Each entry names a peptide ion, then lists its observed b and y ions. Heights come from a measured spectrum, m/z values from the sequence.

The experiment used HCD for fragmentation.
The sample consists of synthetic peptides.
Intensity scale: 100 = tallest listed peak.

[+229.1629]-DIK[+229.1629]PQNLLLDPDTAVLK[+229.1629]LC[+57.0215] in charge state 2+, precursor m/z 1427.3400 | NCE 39
345.197 58 b1
458.281 30 b2
649.390 38 y3
747.476 4 b9 2+
762.474 32 y4
804.990 31 b10 2+
815.539 100 b3
861.543 14 y5
911.030 4 b12 2+
912.592 4 b4
932.580 10 y6
1033.628 15 y7
1040.651 9 b5
1154.693 28 b6
1198.703 3 y17 2+
1245.707 45 y9
1267.777 17 b7
1281.777 3 b17 2+
1360.734 6 y10
1380.861 8 b8
1493.946 4 b9
1608.973 20 b10

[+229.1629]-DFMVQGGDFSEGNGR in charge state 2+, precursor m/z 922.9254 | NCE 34
175.119 15 y1
232.140 12 y2
345.197 99 b1
403.205 63 y4
492.266 56 b2
532.247 7 y5
619.279 10 y6
623.306 89 b3
722.374 75 b4
766.348 100 y7
850.433 52 b5
907.455 7 b6
938.396 11 y9
964.476 8 b7
995.418 49 y10
1079.503 57 b8
1123.476 42 y11
1222.545 29 y12
1226.571 9 b9
1442.646 13 b11
1500.654 36 y14

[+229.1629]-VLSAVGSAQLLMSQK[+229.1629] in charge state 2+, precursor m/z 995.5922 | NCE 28
329.239 61 b1
376.276 39 y1
442.323 58 b2
504.334 20 y2
529.355 36 b3
591.366 60 y3
600.392 61 b4
699.460 100 b5
722.407 46 y4
756.482 29 b6
835.491 35 y5
843.514 24 b7
914.551 21 b8
948.575 28 y6
1042.609 26 b9
1076.634 21 y7
1147.671 23 y8
1155.693 23 b10
1234.703 15 y9
1268.778 33 b11
1291.724 89 y10
1390.793 30 y11
1399.818 18 b12
1461.830 18 y12
1486.850 11 b13
1548.862 30 y13
1661.946 26 y14

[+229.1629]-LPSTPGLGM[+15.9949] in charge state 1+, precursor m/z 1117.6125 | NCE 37
166.053 2 y1
223.075 6 y2
336.159 3 y3
343.254 100 b1
393.180 2 y4
440.307 8 b2
490.233 34 y5
527.339 24 b3
591.281 3 y6
628.387 32 b4
775.365 2 y8
782.461 8 b6
895.545 4 b7
952.567 2 b8

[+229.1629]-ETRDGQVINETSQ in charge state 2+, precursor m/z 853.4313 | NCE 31
147.076 62 y1
234.108 56 y2
335.156 25 y3
359.213 31 b1
458.738 12 b6 2+
508.272 31 b7 2+
564.814 31 b8 2+
578.242 12 y5
616.362 6 b3
621.836 50 b9 2+
686.357 100 b10 2+
691.326 6 y6
731.389 69 b4
736.881 94 b11 2+
780.397 75 b12 2+
790.394 12 y7
916.469 12 b6
975.474 6 y9
1015.537 19 b7
1128.621 25 b8
1242.664 12 b9
1347.650 12 y12
1371.707 12 b10

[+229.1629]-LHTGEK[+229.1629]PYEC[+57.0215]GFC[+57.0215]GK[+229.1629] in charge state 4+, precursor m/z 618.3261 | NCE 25
217.152 1 y2 2+
291.184 2 b3 2+
297.168 38 y3 2+
343.254 2 b1
370.702 11 y4 2+
375.566 8 b6 3+
376.276 10 y1
384.216 3 b5 2+
399.212 3 y5 2+
407.917 2 b7 3+
433.297 87 y2
462.271 5 b8 3+
479.228 8 y6 2+
480.313 6 b2
505.285 15 b9 3+
558.629 15 b10 3+
562.845 45 b6 2+
577.636 40 b11 3+
581.361 1 b3
593.328 100 y3
626.659 31 b12 3+
673.807 9 y9 2+
680.002 14 b13 3+
692.903 8 b8 2+
740.396 10 y4
757.424 19 b9 2+
767.425 2 b5
797.418 14 y5
837.440 12 b10 2+
865.950 37 b11 2+
939.485 28 b12 2+
957.448 5 y6
1086.491 2 y7
1346.607 2 y9

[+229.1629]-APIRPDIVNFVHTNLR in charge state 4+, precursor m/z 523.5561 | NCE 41
175.119 16 y1
288.203 5 y2
301.207 17 b1
320.680 12 y5 2+
334.226 5 b4 2+
398.260 2 b2
402.246 9 y3
440.266 78 b6 2+
496.808 31 b7 2+
503.294 42 y4
511.344 4 b3
546.342 27 b8 2+
603.364 100 b9 2+
640.353 52 y5
667.445 1 b4
676.898 20 b10 2+
726.432 5 b11 2+
739.421 7 y6
879.525 3 b6
886.489 2 y7
992.609 1 b7
1000.532 3 y8
1091.677 1 b8
1099.601 1 y9
1205.720 6 b9

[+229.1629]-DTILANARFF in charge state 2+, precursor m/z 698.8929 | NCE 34
166.086 10 y1
313.155 25 y2
345.197 69 b1
446.245 36 b2
469.256 4 y3
540.293 10 y4
542.819 100 b8 2+
559.329 61 b3
616.353 20 b9 2+
654.336 10 y5
672.413 67 b4
725.373 20 y6
743.450 51 b5
838.457 27 y7
857.493 27 b6
928.530 17 b7
951.541 17 y8
1052.589 49 y9